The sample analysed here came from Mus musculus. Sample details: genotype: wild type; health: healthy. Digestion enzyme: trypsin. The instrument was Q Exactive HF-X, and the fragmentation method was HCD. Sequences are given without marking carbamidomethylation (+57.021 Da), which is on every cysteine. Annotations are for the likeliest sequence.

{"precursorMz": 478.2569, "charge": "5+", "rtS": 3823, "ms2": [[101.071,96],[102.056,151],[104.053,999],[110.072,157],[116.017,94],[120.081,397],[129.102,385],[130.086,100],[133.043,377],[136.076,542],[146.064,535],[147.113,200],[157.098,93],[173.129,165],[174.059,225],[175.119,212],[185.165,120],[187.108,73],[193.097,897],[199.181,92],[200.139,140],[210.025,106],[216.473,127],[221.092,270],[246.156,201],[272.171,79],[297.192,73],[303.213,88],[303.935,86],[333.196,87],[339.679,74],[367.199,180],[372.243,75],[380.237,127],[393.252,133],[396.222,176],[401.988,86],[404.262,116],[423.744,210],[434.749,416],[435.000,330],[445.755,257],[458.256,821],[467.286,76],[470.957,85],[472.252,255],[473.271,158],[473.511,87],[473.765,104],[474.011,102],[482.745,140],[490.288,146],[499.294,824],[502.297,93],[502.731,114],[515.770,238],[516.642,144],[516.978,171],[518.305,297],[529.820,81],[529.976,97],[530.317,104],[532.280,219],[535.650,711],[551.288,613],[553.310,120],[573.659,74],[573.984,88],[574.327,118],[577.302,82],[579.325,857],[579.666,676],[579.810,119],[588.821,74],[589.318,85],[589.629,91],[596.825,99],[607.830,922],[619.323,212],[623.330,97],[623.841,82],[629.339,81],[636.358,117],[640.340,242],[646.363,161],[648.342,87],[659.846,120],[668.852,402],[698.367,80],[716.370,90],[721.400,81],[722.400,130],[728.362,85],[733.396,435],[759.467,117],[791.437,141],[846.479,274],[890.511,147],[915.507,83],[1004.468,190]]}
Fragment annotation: 101.071 [imm. Q]; 102.056 [imm. E]; 120.081 [imm. F]; 129.102 [y1-H2O]; 130.086 [y1-NH3]; 133.043 [imm. C(cam)]; 147.113 [y1]; 200.139 [a2]; 333.196 [y9 3+]; 393.252 [y7 2+]; 490.288 [y9-H2O 2+]; 499.294 [y9 2+]; 502.731 [b8 2+]; 728.362 [b6]; 1004.468 [b8]
Likeliest peptide: NLKQEDFELLCPDGTRKPVK
How sure: probable
Theoretical neutral mass: 2386.2315 Da | Precursor error: +7.0 ppm | Explained intensity: 16% | Bond coverage: 5 of 19 | Order not fixed by the main ion series: N1-D6, F7-E8, L9-C11, P12-D13, G14-V19